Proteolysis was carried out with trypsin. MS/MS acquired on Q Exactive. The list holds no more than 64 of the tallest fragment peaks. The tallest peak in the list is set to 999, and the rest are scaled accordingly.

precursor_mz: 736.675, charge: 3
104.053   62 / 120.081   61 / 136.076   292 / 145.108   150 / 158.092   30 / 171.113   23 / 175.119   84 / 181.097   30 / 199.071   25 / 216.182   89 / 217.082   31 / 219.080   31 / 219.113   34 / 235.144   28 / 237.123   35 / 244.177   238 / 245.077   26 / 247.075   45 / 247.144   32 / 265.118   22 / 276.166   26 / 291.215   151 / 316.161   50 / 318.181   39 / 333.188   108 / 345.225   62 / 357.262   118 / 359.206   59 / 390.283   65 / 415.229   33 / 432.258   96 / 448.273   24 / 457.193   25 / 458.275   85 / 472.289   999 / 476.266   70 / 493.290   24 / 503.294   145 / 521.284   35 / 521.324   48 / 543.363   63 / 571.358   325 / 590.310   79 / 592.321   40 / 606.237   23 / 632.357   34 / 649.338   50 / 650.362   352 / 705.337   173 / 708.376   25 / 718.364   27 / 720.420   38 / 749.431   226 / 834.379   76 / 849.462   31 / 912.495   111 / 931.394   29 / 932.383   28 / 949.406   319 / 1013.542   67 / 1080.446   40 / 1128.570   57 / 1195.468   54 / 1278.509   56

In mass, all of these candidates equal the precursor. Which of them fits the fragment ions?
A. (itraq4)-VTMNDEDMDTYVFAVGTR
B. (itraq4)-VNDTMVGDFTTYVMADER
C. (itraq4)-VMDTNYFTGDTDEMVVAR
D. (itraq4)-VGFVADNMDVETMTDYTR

A - (itraq4)-VTMNDEDMDTYVFAVGTR. Matched b and y ions stand at 19 for A, 3 for B, 4 for C and 4 for D.

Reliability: 0.99
Peak identities:
y1: 175.119
y2: 276.166
y3: 333.188
y4: 432.258
y5: 503.294
y6: 650.362
y7: 749.431
y8: 912.495
y9: 1013.542
y10: 1128.570
b1: 244.177
b2: 345.225
b3: 476.266
b4: 590.310
b5: 705.337
b6: 834.379
b7: 949.406
b8: 1080.446
b9: 1195.468
y1-NH3: 158.092
y3-NH3: 316.161
y4-NH3: 415.229
y6-H2O: 632.357
b7-H2O: 931.394
b10-H2O: 1278.509
a1: 216.182
a3: 448.273
internal AV: 171.113
internal DT-H2O: 199.071
internal DT: 217.082
internal DM-CO: 219.080
internal FA: 219.113
internal TY-CO: 237.123
internal DE: 245.077
internal DM: 247.075
internal VF: 247.144
internal TY: 265.118
internal VFA: 318.181
Imm-M: 104.053
Imm-F: 120.081
Imm-Y: 136.076
intact tag: 145.108